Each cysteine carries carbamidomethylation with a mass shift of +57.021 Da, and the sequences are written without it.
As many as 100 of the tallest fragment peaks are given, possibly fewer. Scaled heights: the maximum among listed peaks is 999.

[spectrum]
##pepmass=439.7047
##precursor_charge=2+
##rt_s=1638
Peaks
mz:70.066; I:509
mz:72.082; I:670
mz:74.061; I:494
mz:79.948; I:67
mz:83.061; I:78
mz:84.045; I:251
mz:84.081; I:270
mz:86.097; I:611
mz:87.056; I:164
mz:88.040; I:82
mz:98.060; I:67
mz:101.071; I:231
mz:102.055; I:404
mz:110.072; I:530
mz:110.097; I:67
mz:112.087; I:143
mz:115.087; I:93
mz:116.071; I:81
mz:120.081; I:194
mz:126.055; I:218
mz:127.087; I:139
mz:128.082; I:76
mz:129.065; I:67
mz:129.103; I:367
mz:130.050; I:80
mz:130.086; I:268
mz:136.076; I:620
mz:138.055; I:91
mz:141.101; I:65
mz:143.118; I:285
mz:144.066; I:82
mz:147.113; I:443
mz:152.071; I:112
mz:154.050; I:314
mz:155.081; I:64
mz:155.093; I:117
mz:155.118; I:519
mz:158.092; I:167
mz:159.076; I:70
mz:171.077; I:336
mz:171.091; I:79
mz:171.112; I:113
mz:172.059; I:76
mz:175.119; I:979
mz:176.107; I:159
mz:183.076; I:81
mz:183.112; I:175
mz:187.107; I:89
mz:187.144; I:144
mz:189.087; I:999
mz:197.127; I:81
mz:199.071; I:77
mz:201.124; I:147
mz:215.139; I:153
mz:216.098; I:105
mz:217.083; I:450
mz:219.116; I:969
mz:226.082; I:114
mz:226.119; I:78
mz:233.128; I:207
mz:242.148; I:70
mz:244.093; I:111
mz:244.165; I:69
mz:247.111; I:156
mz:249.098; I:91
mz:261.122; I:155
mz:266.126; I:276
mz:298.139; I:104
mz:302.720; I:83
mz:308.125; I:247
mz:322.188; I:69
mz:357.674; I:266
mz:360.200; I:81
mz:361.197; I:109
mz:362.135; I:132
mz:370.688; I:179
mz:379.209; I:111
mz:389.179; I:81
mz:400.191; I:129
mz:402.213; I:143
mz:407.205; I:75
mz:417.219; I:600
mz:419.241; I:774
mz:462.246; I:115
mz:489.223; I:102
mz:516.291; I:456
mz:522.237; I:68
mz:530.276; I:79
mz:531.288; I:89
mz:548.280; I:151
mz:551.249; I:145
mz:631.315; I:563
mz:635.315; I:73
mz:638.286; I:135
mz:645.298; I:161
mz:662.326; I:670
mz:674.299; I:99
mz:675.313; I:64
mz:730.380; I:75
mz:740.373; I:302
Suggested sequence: SENEPFR, probability 0.98
Elemental formula: C37H55N11O14
Calculated monoisotopic mass: 877.3930 Da
Backbone bonds with an ion: 5 of 6
From protein: Uncharacterized protein (CELE_ZK1058.9, C9IY21)
Location: 177-183
Measured neutral mass: 877.395 Da
Annotation:
- 175.119: y1+
- 322.188: y2+
- 419.241: y3+
- 548.280: y4+
- 662.326: y5+
- 217.083: b2+
- 158.092: y1-NH3+
- 402.213: y3-NH3+
- 530.276: y4-H2O+
- 645.298: y5-NH3+
- 199.071: b2-H2O+
- 189.087: a2+
- 70.066: Imm-P
- 84.045: Imm-E-H2O
- 87.056: Imm-N
- 102.055: Imm-E
- 112.087: Imm-R-NH3
- 120.081: Imm-F

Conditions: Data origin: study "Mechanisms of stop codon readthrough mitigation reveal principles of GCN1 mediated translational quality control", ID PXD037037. Species in the dataset: Caenorhabditis elegans and Homo sapiens. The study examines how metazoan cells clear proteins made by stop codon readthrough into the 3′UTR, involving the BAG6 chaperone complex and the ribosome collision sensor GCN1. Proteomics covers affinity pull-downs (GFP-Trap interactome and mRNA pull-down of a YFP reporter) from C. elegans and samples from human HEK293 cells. The protease used was trypsin. The mass spectrometer used was Q Exactive HF, with HCD as the fragmentation method.